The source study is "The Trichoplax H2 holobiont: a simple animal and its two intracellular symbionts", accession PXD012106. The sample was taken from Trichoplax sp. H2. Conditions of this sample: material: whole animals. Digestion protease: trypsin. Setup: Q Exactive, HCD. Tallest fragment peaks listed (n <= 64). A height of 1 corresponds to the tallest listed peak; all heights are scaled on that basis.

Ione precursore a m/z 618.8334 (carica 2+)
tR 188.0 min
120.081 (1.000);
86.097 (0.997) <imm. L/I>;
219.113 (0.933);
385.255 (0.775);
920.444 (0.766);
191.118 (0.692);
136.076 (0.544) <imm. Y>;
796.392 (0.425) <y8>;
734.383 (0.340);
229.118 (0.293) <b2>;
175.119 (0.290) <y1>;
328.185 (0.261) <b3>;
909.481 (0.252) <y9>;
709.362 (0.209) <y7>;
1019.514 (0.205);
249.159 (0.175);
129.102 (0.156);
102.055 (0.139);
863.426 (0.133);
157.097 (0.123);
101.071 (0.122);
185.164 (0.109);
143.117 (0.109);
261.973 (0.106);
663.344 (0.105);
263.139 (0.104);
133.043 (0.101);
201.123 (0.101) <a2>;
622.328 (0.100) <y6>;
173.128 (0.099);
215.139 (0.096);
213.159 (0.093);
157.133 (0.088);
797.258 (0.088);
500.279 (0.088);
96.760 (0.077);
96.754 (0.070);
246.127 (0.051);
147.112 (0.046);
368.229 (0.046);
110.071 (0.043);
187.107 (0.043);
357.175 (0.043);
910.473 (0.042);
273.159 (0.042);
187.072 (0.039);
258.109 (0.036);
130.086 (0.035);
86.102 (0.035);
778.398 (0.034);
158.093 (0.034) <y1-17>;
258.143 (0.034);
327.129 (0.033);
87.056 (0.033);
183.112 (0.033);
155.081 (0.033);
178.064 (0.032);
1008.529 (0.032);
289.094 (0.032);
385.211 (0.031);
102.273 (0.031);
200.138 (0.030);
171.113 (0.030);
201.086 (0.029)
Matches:
1. LDVLSSGGGLYR, 0.99
Modifications: none
Molecular formula: C54H89N15O18
Monoisotopic mass: 1235.6510 Da
Cleavages seen: 6 of 11
Observed mass: 1235.652 Da
Order taken from the database: L1-D2, G7-Y11